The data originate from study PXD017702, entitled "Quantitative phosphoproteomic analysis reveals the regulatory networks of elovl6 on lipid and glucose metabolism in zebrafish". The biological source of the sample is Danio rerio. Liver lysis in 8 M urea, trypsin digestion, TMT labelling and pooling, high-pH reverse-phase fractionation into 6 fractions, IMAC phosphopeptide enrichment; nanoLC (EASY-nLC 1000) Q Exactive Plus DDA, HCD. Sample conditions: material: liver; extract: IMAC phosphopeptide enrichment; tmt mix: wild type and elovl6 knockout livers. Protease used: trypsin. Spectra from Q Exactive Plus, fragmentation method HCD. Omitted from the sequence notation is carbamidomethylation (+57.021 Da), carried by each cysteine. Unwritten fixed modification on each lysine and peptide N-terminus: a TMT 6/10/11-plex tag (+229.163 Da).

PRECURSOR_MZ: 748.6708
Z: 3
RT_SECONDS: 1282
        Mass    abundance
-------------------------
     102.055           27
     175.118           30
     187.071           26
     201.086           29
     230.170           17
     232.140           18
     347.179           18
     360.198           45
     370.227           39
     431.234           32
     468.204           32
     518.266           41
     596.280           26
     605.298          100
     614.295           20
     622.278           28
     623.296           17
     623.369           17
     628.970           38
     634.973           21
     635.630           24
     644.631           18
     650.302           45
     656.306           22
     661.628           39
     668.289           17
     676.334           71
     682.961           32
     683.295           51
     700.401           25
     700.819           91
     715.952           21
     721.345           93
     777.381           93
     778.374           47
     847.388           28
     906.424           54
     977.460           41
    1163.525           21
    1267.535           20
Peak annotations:
102.055: imm E
175.118: y1
187.071: int EG
201.086: int EA
230.170: intact tag
232.140: y2
360.198: y4
370.227: b2-H3PO4
431.234: y5
468.204: b2
518.266: y6
605.298: y7
622.278: b4
623.369: b5-H3PO4
676.334: y8
721.345: b5
777.381: y9
778.374: b6
847.388: b7-H2O
906.424: y10
977.460: y11
1163.525: y13
1267.535: b11
Match: AS(+79.97)PGVGSSEGEAETASSAGAGR
Confidence: 99%
Theoretical neutral mass: 2242.9906 Da | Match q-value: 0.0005 | Protein match: Uncharacterized protein acin1a isoform X1 (acin1a, A0A8M2BIJ9) | Precursor neutral mass: 2242.991 Da | Residues whose order the peaks leave open: A1-S2, P3-G4, S7-E9, G10-E11, G19-A20